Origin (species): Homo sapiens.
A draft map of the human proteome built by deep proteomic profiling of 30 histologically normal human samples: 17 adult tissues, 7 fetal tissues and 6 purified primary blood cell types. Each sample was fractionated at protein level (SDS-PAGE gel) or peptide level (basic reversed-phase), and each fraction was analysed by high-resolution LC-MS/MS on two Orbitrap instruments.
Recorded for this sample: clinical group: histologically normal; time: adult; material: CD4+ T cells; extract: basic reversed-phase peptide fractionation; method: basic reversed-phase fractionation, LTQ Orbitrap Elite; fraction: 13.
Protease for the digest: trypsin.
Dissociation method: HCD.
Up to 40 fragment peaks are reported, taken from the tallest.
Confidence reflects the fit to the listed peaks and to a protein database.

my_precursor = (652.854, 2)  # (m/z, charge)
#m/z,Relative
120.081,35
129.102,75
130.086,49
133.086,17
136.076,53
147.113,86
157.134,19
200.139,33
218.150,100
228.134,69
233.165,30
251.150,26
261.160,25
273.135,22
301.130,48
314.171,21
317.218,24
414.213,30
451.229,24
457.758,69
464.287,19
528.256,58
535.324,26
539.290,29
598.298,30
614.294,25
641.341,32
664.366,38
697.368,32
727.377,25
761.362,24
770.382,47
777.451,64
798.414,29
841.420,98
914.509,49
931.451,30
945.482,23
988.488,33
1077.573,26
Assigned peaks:
218.150: y2
841.420: b7
147.113: y1
129.102: y1-H2O
457.758: y8^2
228.134: b2
777.451: y7
528.256: b4
136.076: immonium Y
914.509: y8
130.086: y1-NH3
301.130: internal YH
770.382: b6
664.366: y6
120.081: immonium F
988.488: b8
200.139: a2
641.341: b5
414.213: internal IYH
539.290: y9^2
535.324: y5
1077.573: y9
251.150: internal HL
451.229: internal HLEA
317.218: y3
273.135: internal YH-CO
314.171: internal LEA
464.287: y4
Possible sequences: {"[Carbamyl]-AIYHLEAFVAK": "99%"}
Molecular formula: C62H93N15O16
Backbone bonds with an ion: 9 of 10
Source protein: Replication factor C subunit 3 (RFC3, P40938)
Location: 328-338
Measured neutral mass: 1303.693 Da